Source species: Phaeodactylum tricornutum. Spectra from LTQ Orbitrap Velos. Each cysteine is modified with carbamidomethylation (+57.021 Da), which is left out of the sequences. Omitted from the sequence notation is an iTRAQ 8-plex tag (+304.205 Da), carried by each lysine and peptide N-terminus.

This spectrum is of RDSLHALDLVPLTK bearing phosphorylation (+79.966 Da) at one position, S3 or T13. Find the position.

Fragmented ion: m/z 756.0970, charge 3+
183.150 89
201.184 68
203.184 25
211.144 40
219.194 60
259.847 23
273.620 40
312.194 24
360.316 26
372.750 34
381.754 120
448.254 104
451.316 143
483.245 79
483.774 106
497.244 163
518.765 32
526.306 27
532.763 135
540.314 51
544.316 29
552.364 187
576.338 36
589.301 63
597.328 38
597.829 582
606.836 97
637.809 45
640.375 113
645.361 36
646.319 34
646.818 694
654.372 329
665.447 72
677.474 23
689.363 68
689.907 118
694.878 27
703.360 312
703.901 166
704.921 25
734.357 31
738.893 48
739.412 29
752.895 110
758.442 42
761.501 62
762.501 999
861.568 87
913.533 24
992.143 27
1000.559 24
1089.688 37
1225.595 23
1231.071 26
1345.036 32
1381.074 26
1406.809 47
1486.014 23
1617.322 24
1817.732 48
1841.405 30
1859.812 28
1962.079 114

Fits S3, not T13: b8++ at 646.818, b9++ at 703.360 and y4 at 762.501. The site is S3, and the peptide is written RDS[+79.9663]LHALDLVPLTK.

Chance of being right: 99%
Assignments:
y1 451.32
y2 552.36
y3 665.45
y4 762.50
y4++ 381.75
y5 861.57
y7 1089.69
b2 576.34
b5++ 497.24
b6++ 532.76
b7++ 589.30
b8++ 646.82
b9++ 703.36
b10++ 752.90
y4-H2O++ 372.75
b3-H3PO4 645.36
b4-H3PO4 758.44
b5-H3PO4++ 448.25
b6-H3PO4++ 483.77
b7-H3PO4++ 540.31
b8-H3PO4++ 597.83
b8-H2O++ 637.81
b9-H3PO4++ 654.37
b10-H3PO4 1406.81
b10-H3PO4++ 703.90
internal-PL-CO 183.15
internal-PL 211.14
internal-PLT 312.19